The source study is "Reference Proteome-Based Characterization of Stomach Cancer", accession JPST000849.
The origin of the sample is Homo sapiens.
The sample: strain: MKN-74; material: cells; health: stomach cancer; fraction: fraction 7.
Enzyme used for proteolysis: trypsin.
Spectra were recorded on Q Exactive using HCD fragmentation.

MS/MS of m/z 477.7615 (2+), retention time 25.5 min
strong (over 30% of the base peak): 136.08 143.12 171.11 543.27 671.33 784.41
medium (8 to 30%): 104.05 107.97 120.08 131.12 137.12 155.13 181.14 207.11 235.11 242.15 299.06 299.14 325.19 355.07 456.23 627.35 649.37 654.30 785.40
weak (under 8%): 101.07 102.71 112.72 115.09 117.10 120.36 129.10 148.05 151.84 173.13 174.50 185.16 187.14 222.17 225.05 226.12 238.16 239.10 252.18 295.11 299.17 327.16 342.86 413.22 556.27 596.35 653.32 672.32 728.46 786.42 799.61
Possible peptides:
#1 AVLQSMSGR(+6.02) 99%
PTMs: a heavy SILAC label on R9 | Elemental formula: C32[13C]6H69N13O13S | Intensity explained: 44% | Cleavages seen: 7 of 8 | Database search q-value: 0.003
Interpreted peaks: y1 (181.14), y2 (238.16), y3 (325.19), y4 (456.23), y5 (543.27), y6 (671.33), y7 (784.41), b2 (171.11), y6-18 (653.32), y6-17 (654.30), y6-18^2+ (327.16), a2 (143.12), internal LQ (242.15), Q immonium (101.07), M immonium (104.05)